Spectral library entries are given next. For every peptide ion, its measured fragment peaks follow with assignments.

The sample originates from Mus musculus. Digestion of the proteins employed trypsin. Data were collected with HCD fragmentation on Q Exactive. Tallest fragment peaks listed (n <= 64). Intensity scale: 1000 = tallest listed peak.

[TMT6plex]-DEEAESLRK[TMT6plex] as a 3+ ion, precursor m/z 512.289
102.06  165 immonium E
114.09  132
116.07  108
136.08  113
142.09  200
144.10  173
146.08  131
148.08  86
158.09  118
158.12  1000
170.12  189
173.13  70
175.12  301
184.13  120
186.08  477
188.13  830
188.16  73
193.10  436
200.13  76
202.14  129
206.14  94
230.14  74
230.17  613 tag ion
244.16  92
245.12  80
277.18  68
302.20  110
317.17  178
319.22  74
329.17  96
331.22  64
333.20  154
345.20  136 b1
345.24  63
357.24  74
359.21  69
366.75  185 y4++
373.20  174
375.25  370
376.28  371 y1
377.19  66
464.30  108
466.79  113 y6++
474.24  101 b2
488.26  181
515.35  94 y2-NH3
520.32  72
562.37  89
589.30  216
595.83  92 y8++
603.28  225 b3
628.43  70 y3-NH3
651.32  258
651.42  72
667.34  77
674.32  147 b4
680.85  71
688.87  84
689.37  150
690.37  197
715.47  68 y4-NH3
764.40  82
803.36  120 b5
868.42  174
Estimated probability: 0.99

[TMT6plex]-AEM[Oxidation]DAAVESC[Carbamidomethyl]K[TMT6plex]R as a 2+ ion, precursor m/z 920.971
158.12  100
173.15  20
175.12  28 y1
176.16  26
186.15  30
188.16  58
229.17  20
230.17  696 tag ion
247.20  19
273.21  120 a1
301.21  161 b1
344.21  98
376.28  80
386.26  31
402.25  74 a2
430.25  157 b2
473.26  103
513.29  21 b3-CH4SO
562.24  21
574.30  49
575.32  99 y8++
602.30  28
623.34  19
628.31  304 b4-CH4SO
674.34  29
692.31  56 b4
699.35  58 b5-CH4SO
717.87  23
718.88  89
722.85  19
731.86  192
740.37  21
740.87  330
753.89  22
763.87  63
770.39  58 b6-CH4SO
771.38  20
772.87  203
779.44  96 y4
810.92  76
830.41  31
843.47  22
845.95  48
858.95  109
868.35  20
869.46  22 b7-CH4SO
879.96  51
880.46  155
888.47  53
888.97  1000 p-CH4SO++
891.95  22
911.96  20 p-H2O++
913.46  28
975.51  22
998.50  20 b8-CH4SO
1149.62  125 y8
1264.65  23 y9
1347.69  29 y10-CH4SO
1476.05  21
1604.77  25
1619.79  67
1620.80  75
1622.82  81
1759.73  19
Estimated probability: 0.99